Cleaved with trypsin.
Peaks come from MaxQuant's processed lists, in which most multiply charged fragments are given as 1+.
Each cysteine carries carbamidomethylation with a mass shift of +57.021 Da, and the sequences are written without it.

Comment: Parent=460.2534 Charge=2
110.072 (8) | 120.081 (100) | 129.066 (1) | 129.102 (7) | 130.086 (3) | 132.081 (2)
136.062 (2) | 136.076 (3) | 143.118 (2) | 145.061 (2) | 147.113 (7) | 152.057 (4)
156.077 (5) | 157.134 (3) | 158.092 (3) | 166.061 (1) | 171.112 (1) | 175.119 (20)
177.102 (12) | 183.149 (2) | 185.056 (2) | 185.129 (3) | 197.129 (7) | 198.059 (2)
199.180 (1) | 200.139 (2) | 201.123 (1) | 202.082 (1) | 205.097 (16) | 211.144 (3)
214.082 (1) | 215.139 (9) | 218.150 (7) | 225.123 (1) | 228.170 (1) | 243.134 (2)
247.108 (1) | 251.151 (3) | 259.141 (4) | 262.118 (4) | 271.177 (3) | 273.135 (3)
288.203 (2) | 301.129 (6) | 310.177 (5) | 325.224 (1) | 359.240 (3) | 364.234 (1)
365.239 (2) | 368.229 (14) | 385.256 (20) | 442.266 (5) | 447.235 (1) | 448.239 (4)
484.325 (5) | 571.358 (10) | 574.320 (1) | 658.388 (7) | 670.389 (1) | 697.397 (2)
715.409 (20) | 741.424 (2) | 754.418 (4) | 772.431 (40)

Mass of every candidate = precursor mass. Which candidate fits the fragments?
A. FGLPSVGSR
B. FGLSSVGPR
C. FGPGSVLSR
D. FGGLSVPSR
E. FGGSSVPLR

Final answer: E, FGGSSVPLR.

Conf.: 0.99
Fragment ions: 120.081 -> F immonium | 145.061 -> int(GS) | 158.092 -> y1-NH3 | 175.119 -> y1 | 177.102 -> a2 | 183.149 -> int(PL-CO) | 197.129 -> int(VP) | 202.082 -> int(GGS) | 205.097 -> b2 | 211.144 -> int(PL) | 262.118 -> b3 | 271.177 -> y2-NH3 | 288.203 -> y2 | 368.229 -> y3-NH3 | 385.256 -> y3 | 484.325 -> y4 | 571.358 -> y5 | 658.388 -> y6 | 697.397 -> y7-H2O | 715.409 -> y7 | 754.418 -> y8-H2O | 772.431 -> y8